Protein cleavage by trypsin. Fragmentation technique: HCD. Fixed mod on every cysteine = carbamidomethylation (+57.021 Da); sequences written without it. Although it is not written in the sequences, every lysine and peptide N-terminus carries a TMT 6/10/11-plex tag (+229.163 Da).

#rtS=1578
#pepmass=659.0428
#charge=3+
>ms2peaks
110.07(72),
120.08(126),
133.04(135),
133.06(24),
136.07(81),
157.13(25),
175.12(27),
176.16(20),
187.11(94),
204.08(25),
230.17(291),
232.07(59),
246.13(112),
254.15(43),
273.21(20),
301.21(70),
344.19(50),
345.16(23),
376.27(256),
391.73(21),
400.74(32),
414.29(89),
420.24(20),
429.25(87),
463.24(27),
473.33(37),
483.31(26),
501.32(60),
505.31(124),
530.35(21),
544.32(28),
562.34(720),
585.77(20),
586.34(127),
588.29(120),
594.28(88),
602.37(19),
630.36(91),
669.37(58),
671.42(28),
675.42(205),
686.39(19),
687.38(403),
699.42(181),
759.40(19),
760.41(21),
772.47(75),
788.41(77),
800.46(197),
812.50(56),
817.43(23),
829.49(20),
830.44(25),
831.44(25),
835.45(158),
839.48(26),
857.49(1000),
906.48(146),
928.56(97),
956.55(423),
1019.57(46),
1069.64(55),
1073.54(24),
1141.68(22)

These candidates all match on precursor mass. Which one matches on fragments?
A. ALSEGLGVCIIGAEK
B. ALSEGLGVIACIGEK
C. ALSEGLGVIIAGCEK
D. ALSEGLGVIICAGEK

Answer: B, ALSEGLGVIACIGEK.

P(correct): 99%
Peak annotations: immonium C(cam) at 133.04, internal AC-CO at 204.08, cleaved tag at 230.17, internal AC at 232.07, a1 at 273.21, b1 at 301.21, internal IAC at 345.16, y1 at 376.27, b2 at 414.29, a3 at 473.33, b3-H2O at 483.31, b3 at 501.32, y2 at 505.31, y3-H2O at 544.32, y3 at 562.34, a4 at 602.37, b4 at 630.36, b5-H2O at 669.37, y4 at 675.42, b5 at 687.38, a6 at 772.47, b6 at 800.46, a7 at 829.49, y5 at 835.45, b7-H2O at 839.48, b7 at 857.49, y6 at 906.48, a8 at 928.56, b8 at 956.55, y7 at 1019.57, b9 at 1069.64